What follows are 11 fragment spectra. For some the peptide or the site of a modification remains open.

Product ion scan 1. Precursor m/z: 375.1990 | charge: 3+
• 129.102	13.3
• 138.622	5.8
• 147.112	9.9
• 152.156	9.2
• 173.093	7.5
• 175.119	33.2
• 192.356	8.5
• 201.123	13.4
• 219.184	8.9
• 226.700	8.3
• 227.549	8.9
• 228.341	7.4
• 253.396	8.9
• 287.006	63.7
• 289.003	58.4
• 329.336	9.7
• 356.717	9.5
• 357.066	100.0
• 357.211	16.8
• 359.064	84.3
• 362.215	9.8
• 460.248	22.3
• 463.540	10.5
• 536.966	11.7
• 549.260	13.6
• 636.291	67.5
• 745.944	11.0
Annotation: no assignments
Shortlist: unknown

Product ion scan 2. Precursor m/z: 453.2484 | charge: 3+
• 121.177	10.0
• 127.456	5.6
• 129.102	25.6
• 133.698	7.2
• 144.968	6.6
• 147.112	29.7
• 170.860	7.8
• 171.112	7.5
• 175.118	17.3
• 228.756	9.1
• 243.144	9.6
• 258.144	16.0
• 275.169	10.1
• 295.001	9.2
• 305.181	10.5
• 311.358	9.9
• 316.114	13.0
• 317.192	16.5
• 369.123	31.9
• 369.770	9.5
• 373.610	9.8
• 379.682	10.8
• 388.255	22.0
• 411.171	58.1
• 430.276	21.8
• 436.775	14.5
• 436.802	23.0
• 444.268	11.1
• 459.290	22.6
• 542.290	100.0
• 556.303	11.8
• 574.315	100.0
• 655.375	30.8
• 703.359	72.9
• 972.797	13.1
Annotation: 147.112 y1 +K, 275.169 y2 +Q, 388.255 y3 +L, 459.290 y4 +A, 574.315 y5 +D, 703.359 y6 +E, 243.144 b2 +NK, 542.290 b5 +LEG, 655.375 b6 +L, 129.102 y1-H2O, 258.144 y2-NH3, 556.303 y5-H2O, 171.112 int. GL, 316.114 int. EDA
Shortlist:
#1 NKLEGLEDALQK (firm, 99%)
Molecular formula: C58H100N16O21

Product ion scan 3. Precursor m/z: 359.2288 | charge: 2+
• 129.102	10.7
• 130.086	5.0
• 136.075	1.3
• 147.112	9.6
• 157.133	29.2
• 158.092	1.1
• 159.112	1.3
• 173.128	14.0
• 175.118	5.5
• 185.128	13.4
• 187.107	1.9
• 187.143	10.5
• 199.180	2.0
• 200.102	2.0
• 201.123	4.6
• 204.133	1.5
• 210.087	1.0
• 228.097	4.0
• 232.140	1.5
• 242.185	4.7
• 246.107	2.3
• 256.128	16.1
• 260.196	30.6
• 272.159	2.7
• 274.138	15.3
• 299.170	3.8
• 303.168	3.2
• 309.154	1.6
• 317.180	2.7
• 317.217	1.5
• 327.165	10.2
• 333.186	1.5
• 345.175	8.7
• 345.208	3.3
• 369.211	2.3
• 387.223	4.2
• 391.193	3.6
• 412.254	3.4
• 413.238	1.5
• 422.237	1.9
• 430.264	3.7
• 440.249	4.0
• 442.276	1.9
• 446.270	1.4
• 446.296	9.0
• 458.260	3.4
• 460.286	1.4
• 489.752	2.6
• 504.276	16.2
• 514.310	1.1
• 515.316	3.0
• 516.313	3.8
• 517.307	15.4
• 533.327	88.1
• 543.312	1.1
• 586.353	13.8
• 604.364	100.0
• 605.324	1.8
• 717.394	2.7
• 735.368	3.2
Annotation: 147.112 y1 +K, 260.196 y2 +L, 446.296 y4 +SV, 533.327 y5 +S, 604.364 y6 +A, 185.128 b2 +LA, 272.159 b3 +S, 458.260 b5 +SV, 129.102 y1-H2O, 130.086 y1-NH3, 242.185 y2-H2O, 515.316 y5-H2O, 586.353 y6-H2O, 440.249 b5-H2O, 157.133 a2, 430.264 a5, 159.112 int. SV-CO, 187.107 int. SV, 228.097 int. ASS-H2O, 246.107 int. ASS, 256.128 int. SSV-H2O, 274.138 int. SSV, 345.175 int. ASSV, 387.223 int. SSVL
Shortlist:
#1 LASSVLK (fair, 80%)

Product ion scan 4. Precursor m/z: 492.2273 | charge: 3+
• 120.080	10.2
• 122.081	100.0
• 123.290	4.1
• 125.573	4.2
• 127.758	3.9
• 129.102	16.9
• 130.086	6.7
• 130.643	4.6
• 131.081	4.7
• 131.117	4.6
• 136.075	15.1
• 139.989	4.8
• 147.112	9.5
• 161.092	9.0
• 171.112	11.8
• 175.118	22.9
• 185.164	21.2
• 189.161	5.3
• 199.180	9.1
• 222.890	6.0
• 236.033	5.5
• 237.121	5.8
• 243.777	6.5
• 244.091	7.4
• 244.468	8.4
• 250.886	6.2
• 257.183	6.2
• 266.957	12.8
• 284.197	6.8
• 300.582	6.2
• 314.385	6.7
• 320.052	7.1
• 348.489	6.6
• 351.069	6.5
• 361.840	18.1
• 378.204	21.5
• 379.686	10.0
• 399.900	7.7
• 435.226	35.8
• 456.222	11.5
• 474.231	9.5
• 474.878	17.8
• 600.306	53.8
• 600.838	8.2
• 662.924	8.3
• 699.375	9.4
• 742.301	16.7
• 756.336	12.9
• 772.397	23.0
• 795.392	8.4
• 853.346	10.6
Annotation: no assignments
Shortlist: none found

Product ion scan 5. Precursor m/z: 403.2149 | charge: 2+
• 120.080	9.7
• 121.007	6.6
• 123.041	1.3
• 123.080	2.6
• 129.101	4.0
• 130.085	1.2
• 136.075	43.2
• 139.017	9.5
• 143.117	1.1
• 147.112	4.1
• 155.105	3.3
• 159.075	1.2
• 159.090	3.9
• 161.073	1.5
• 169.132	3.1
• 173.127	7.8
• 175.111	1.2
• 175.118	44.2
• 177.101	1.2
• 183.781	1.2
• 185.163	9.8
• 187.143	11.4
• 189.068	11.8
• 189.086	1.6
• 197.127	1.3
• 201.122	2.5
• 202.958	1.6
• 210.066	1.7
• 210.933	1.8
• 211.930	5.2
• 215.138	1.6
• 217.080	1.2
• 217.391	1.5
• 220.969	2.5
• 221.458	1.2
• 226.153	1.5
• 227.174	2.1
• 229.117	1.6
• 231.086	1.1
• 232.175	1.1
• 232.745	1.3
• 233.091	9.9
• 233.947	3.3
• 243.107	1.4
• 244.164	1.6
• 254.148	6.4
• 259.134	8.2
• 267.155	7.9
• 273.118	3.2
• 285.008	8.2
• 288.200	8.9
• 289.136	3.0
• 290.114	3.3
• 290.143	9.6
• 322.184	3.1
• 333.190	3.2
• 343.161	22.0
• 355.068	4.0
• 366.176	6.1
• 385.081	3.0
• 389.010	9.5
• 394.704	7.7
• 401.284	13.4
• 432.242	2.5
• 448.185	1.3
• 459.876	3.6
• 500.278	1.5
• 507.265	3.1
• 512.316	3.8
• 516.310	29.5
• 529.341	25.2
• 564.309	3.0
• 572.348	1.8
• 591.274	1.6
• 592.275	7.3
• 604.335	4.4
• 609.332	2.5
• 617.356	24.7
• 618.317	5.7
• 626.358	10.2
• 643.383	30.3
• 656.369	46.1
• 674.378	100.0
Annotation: 175.118 y1 +R, 290.143 y2 +D, 516.310 y4 +LI, 617.356 y5 +T, 674.378 y6 +G, 189.068 b2 +MG, 290.114 b3 +T, 273.118 y2-NH3, 656.369 y6-H2O, 161.073 a2, 159.075 int. GT, 187.143 int. TL-CO, 197.127 int. TL-H2O, 201.122 int. ID-CO, 215.138 int. TL, 227.174 int. LI, 229.117 int. ID
Shortlist:
#1 MGTLIDR (tentative, 55%)
#2 MGTDLIR (speculative, 10%)
The fragments do not clearly separate these candidates.

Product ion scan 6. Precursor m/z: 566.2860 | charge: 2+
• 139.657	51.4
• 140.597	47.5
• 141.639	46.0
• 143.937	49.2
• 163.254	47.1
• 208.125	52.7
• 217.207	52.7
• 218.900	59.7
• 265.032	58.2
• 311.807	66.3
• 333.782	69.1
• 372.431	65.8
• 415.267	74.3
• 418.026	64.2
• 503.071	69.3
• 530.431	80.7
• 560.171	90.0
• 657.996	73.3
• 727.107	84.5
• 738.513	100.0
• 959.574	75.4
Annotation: no assignments
Shortlist: unassigned

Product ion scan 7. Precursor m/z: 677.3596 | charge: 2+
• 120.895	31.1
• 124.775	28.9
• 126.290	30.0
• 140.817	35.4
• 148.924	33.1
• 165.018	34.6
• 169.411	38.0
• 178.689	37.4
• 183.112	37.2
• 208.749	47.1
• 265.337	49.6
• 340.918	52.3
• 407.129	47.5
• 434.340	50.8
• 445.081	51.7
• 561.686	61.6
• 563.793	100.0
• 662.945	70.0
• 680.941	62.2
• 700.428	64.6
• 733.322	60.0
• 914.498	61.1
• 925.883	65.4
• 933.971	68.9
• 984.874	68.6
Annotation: no assignments
Shortlist: not identified

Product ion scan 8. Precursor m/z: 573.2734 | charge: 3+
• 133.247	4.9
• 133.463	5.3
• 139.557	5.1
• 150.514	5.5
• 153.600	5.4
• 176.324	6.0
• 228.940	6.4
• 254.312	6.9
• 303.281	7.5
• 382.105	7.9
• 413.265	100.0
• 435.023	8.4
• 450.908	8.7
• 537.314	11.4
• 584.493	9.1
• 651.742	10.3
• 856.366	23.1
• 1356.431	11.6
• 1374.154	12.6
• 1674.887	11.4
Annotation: no assignments
Shortlist: no peptide assigned

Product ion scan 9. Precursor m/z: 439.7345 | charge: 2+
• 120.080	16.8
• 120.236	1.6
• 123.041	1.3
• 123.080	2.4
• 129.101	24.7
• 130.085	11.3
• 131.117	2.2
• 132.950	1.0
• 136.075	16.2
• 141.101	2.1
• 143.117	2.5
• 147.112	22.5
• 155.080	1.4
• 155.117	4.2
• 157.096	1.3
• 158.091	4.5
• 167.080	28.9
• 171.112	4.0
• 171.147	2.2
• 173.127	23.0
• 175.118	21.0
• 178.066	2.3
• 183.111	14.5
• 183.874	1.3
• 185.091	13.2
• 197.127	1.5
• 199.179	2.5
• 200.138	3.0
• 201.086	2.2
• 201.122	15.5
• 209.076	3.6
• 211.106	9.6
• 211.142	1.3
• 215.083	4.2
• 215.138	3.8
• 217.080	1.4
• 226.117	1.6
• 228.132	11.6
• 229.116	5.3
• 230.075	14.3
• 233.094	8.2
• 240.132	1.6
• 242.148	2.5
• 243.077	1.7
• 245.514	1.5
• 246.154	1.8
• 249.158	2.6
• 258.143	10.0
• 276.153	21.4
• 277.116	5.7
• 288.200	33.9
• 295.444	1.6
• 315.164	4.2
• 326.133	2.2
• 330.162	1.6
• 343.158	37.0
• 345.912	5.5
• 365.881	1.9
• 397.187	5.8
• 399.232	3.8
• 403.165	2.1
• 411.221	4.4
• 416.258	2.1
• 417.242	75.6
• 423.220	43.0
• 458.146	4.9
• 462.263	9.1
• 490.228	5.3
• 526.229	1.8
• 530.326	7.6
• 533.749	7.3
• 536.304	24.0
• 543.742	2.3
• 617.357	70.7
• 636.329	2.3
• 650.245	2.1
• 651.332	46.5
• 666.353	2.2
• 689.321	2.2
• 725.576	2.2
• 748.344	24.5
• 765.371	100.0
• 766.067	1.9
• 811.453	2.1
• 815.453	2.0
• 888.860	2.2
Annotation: 147.112 y1 +K, 276.153 y2 +E, 423.220 y3 +F, 536.304 y4 +L, 651.332 y5 +D, 765.371 y6 +N, 228.132 b2 +LN, 343.158 b3 +D, 129.101 y1-H2O, 130.085 y1-NH3, 258.143 y2-H2O, 748.344 y6-NH3, 211.106 b2-NH3, 326.133 b3-NH3, 200.138 a2, 315.164 a3, 201.122 int. DL-CO, 229.116 int. DL, 230.075 int. ND, 277.116 int. FE, 490.228 int. NDLF, 120.080 imm(F)
Shortlist:
#1 LNDLFEK (tentative, 40%)
#2 LNDLEFK (speculative, 35%)
These differ by one swap of neighbours.

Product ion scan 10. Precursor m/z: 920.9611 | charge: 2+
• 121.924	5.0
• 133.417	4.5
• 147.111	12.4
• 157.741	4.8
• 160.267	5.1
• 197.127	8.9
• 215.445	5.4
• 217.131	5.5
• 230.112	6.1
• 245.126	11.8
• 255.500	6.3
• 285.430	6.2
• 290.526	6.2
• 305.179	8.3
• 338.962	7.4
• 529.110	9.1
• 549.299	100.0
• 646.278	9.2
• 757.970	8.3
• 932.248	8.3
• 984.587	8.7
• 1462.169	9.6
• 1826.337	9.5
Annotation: 147.111 y1 +K, 305.179 y3 +SA, 549.299 y5 +PF, 245.126 b2 +FP, 646.278 b6, 217.131 a2
Shortlist:
#1 FPTANDFGSEIIPFSAK (good, 85%)
Molecular formula: C86H125N19O26

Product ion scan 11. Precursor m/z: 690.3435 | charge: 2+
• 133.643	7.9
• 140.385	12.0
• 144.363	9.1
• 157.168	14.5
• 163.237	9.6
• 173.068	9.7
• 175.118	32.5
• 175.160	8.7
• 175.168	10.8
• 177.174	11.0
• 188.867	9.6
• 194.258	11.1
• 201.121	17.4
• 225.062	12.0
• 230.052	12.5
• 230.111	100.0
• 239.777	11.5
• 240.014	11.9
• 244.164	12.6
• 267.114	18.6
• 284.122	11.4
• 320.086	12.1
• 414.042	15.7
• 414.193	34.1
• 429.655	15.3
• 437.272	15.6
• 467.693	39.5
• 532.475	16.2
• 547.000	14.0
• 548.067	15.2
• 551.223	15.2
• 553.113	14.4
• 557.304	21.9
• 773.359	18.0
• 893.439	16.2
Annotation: no assignments
Shortlist: not identified

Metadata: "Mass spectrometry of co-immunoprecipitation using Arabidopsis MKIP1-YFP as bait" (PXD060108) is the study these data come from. Organism(s): Arabidopsis thaliana. Co-immunoprecipitation with anti-YFP beads coupled to shotgun proteomics was used to identify proteins bound to the plastid protein MKIP1 in Arabidopsis lines expressing MKIP1-YFP, with untransformed wild-type (Col-0) plants as controls. Three independent experiments with multiple replicate plants were analysed separately. Cleavage enzyme: trypsin. What were the spectra measured on? Q Exactive. The software merged each recognised isotope cluster into one peak at charge 1.